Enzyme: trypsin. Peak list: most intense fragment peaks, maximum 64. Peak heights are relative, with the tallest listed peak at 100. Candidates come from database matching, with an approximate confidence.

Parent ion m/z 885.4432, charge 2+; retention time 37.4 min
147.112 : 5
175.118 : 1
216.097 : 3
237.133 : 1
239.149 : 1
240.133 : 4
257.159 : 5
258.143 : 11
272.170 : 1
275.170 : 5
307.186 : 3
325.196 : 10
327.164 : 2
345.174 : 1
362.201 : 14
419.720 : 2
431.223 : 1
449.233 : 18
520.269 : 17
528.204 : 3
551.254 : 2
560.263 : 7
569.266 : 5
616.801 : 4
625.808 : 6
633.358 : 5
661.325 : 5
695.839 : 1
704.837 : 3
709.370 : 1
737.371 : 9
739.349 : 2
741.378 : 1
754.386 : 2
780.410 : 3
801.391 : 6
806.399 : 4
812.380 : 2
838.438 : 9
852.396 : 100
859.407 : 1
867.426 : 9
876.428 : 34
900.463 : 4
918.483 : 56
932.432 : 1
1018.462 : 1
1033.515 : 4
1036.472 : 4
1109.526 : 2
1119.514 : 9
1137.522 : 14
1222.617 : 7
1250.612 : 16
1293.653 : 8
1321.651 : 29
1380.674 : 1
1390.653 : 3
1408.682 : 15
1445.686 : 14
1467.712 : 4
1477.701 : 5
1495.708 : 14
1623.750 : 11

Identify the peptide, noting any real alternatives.
APRPWEDPSTLASSQK
Probability: 0.99

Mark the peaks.
147.11 = y1, 216.10 = SQ internal, 257.16 = y2-H2O, 258.14 = y2-NH3, 275.17 = y2, 307.19 = b3-H2O, 325.20 = b3, 345.17 = y3-NH3, 362.20 = y3, 431.22 = y4-H2O, 449.23 = y4, 520.27 = y5, 528.20 = PWED internal, 560.26 = b10-H2O²⁺, 569.27 = b10²⁺, 616.80 = b11-H2O²⁺, 625.81 = b11²⁺, 633.36 = y6, 661.33 = b12²⁺, 695.84 = b13-H2O²⁺, 704.84 = b13²⁺, 709.37 = a6, 737.37 = b6, 739.35 = b14-H2O²⁺, 801.39 = y14²⁺, 812.38 = b15²⁺, 852.40 = b7, 876.43 = precursor-H2O²⁺, 900.46 = y9-H2O, 918.48 = y9, 932.43 = b8-NH3, 1018.46 = b9-H2O, 1033.52 = y10, 1036.47 = b9, 1109.53 = a10, 1119.51 = b10-H2O, 1137.52 = b10, 1222.62 = a11, 1250.61 = b11, 1293.65 = a12, 1321.65 = b12, 1380.67 = a13, 1390.65 = b13-H2O, 1408.68 = b13, 1445.69 = y13, 1467.71 = a14, 1477.70 = b14-H2O, 1495.71 = b14, 1623.75 = b15

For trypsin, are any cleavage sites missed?
The peptide contains none.

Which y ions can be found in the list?
y1, y2, y3, y4, y5, y6, y9, y10, y13 and y14.